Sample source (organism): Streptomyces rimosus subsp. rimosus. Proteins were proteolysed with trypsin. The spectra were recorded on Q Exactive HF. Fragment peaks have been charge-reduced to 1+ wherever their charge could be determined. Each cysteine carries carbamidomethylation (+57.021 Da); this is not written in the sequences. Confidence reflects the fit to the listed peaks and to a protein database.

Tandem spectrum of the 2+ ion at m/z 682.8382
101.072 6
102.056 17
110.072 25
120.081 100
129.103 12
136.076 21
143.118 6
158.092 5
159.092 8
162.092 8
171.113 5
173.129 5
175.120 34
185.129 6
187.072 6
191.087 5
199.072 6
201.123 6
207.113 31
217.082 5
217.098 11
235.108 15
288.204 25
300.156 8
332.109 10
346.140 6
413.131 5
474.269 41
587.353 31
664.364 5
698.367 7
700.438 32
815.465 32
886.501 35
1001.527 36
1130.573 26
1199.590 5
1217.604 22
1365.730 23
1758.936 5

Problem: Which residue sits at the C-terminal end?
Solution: R, that is, arginine.

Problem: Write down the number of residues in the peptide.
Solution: It contains 12 residues.

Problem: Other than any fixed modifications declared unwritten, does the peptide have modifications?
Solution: The answer is no.

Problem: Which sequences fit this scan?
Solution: FSEDADLIGELR [secure, 99%]

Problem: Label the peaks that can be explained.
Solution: 120.081 = imm F; 474.269 = y4; 1001.527 = y9; 886.501 = y8; 175.120 = y1; 815.465 = y7; 700.438 = y6; 207.113 = a2; 587.353 = y5; 1130.573 = y10; 288.204 = y2; 1217.604 = y11; 102.056 = imm E; 235.108 = b2; 217.098 = b2-H2O; 332.109 = int(SED); 300.156 = int(ADL); 346.140 = b3-H2O; 187.072 = int(DA); 199.072 = int(SE-H2O); 143.118 = int(IG-CO); 171.113 = int(IG); 217.082 = int(SE); 1199.590 = y11-H2O; 158.092 = y1-NH3

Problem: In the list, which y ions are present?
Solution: y1, y2, y4, y5, y6, y7, y8, y9, y10 and y11.

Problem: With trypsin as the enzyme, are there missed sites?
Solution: No missed cleavages.

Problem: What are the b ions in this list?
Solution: b2.

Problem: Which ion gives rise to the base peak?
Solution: Peak m/z 120.081 -> imm F: the immonium ion of phenylalanine.